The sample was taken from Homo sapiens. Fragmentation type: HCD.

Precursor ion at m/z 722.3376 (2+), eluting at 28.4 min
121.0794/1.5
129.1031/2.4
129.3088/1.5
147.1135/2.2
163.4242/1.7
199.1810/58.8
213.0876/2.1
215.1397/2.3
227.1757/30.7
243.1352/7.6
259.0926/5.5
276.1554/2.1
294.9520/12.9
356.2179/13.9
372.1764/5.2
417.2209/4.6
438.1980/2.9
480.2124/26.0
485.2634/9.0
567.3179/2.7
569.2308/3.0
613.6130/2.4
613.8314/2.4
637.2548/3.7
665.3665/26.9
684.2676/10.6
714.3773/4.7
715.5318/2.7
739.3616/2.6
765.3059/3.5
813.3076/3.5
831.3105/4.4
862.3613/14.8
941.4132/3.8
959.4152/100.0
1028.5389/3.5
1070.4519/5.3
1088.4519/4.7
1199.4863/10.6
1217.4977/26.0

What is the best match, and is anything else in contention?
IIEEPPQDMDEK
Estimated confidence: high

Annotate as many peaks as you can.
ion	m/z
y1-18	129.1031
y1	147.1135
a2	199.1810
internal IE-28	215.1397
b2	227.1757
internal IE	243.1352
internal EE	259.0926
y2	276.1554
b3	356.2179
internal IEE	372.1764
internal PPQD	438.1980
y8(2+)	480.2124
b4	485.2634
y5	637.2548
internal PPQDMD	684.2676
y6	765.3059
y7	862.3613
y8-18	941.4132
y8	959.4152
y9-18	1070.4519
y9	1088.4519
y10-18	1199.4863
y10	1217.4977